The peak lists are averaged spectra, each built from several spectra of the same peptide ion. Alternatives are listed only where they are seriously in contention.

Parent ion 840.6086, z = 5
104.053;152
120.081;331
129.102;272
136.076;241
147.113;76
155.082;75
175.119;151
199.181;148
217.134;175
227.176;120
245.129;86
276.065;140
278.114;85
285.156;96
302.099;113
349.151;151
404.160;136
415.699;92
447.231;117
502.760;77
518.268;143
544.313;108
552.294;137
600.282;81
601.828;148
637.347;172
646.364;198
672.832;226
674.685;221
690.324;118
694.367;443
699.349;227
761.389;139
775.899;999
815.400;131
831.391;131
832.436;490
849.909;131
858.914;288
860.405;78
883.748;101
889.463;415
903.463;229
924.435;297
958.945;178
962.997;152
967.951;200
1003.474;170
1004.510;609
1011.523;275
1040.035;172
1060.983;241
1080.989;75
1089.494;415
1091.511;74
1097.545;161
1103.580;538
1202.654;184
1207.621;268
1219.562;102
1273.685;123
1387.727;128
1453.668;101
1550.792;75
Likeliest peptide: C(cam)DKPVVMVGAMRPSTSMSADGPFNLYNAVVTAADKASANR
Posterior probability: 0.99
Modifications: carbamidomethylation on C1
Chemical formula: C177H288N52O58S4
Bond coverage: 27 of 39
Species: Escherichia coli
Order taken from the database: C1-D2, P4-V5, V8-R12, P13-T15, N24-L25, S37-N39
Annotation:
mz,ion
175.119,y1
447.231,y4
518.268,y5
646.364,y6
761.389,y7
903.463,y9
1004.510,y10
502.760,y10²⁺
1103.580,y11
552.294,y11²⁺
1202.654,y12
601.828,y12²⁺
1273.685,y13
637.347,y13²⁺
1387.727,y14
694.367,y14²⁺
1550.792,y15
775.899,y15²⁺
889.463,y17²⁺
962.997,y18²⁺
1011.523,y19²⁺
674.685,y19³⁺
1040.035,y20²⁺
1097.545,y21²⁺
276.065,b2
404.160,b3
600.282,b5
699.349,b6
415.699,b7²⁺
672.832,b12²⁺
815.400,b15²⁺
858.914,b16²⁺
924.435,b17²⁺
967.951,b18²⁺
1003.474,b19²⁺
1060.983,b20²⁺
1089.494,b21²⁺
883.748,b25³⁺
849.909,b16-H2O²⁺
958.945,b18-H2O²⁺
1080.989,b21-NH3²⁺
155.082,int(GP)
217.134,int(PF-CO)
245.129,int(PF)
278.114,int(YN)
285.156,int(NAV)
349.151,int(YNA)
104.053,immonium M
120.081,immonium F
136.076,immonium Y

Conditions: The analysed material came from Escherichia coli. Fragmentation was done with HCD.